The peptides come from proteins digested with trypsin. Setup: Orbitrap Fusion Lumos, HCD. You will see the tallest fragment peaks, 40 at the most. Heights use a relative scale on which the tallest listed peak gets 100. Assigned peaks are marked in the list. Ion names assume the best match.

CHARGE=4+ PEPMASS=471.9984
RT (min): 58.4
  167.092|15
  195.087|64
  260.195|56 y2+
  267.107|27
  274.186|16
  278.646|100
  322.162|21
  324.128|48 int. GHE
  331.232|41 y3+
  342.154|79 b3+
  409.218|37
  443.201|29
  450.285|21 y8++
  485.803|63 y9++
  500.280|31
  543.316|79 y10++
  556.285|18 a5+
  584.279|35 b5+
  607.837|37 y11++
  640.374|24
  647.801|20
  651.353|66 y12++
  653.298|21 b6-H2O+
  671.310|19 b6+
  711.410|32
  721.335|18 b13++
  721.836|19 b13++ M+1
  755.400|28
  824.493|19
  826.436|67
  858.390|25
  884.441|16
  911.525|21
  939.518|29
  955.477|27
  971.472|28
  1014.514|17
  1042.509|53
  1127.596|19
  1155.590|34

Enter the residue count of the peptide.
It has 17 residues.

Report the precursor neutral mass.
1883.964 Da, from (m/z − 1.00728) × 4.

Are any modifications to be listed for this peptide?
No modification to report.

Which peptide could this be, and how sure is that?
* FGHEISEDALRDAIALK | 0.99

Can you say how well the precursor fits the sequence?
We calculate m/z 472.0008, so the error is -5.1 ppm.

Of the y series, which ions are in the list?
y2, y3, y8, y9, y10, y11 and y12.